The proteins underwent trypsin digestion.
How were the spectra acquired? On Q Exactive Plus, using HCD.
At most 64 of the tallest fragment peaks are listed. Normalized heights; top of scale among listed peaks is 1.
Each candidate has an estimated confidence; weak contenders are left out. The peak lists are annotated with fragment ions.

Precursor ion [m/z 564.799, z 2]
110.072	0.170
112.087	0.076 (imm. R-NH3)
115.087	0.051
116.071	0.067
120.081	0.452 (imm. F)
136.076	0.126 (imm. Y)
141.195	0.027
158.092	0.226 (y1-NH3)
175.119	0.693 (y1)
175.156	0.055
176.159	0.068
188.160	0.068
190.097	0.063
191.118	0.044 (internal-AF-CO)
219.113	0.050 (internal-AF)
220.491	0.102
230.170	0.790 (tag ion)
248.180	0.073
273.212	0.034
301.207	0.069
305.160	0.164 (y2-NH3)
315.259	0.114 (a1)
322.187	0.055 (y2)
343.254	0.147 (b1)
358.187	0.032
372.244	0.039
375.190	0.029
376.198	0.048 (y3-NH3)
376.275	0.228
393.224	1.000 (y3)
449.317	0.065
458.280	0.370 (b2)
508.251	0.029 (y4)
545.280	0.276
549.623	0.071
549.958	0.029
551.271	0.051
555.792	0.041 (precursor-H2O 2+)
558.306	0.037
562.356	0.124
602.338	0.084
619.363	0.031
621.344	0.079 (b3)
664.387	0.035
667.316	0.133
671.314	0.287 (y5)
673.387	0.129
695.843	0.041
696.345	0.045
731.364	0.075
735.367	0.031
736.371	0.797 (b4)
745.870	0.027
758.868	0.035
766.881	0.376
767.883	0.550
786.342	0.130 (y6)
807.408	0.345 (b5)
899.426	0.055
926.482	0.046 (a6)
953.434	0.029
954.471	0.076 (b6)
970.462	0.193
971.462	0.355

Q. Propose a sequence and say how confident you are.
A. {"(+229.16)-IDYDAFR": "very strong"}